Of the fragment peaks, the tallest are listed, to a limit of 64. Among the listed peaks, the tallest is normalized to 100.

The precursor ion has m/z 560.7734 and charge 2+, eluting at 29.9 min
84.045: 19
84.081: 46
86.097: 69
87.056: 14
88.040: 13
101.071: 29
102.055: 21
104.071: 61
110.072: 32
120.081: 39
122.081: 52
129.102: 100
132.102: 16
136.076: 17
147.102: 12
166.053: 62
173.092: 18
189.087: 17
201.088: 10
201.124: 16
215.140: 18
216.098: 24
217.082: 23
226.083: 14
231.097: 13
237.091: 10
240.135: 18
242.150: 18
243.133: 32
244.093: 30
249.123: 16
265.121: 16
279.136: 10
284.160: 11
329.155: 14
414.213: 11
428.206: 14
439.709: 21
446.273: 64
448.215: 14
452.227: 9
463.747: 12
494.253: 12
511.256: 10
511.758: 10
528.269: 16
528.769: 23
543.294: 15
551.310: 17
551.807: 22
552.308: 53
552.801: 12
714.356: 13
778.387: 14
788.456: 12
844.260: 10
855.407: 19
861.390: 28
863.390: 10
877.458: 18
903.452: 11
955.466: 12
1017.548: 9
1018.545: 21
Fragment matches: 132.102 [y1 +L] | 778.387 [y6] | 877.458 [y7 +V] | 244.093 [b2 +NE] | 714.356 [b6] | 861.390 [b7 +M[+15.9949]] | 242.150 [y2-H2O] | 243.133 [y2-NH3] | 226.083 [b2-H2O] | 87.056 [a1] | 216.098 [a2] | 84.045 [imm. E-H2O] | 86.097 [imm. L/I] | 101.071 [imm. Q] | 102.055 [imm. E]
Best hit: NEVRQSM[+15.9949]QL
Est. probability: 0.99
Calculated monoisotopic mass: 1119.5343 Da
Mass error: -1.8 ppm
Matched intensity: 25%
Backbone bonds with an ion: 5 of 8
Organism: Homo sapiens
Order taken from the database: N1-E2, R4-S6

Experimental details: The sample was obtained from Homo sapiens. Sample details: strain: HMy2.C1R transfected with HLA-B*40:02; material: B lymphoblastoid cells; extract: HLA class I-bound peptides (W6/32 immunoaffinity, acid elution). Enzyme field: none; sample not digested. Tandem mass spectra were obtained on Q Exactive by means of HCD fragmentation.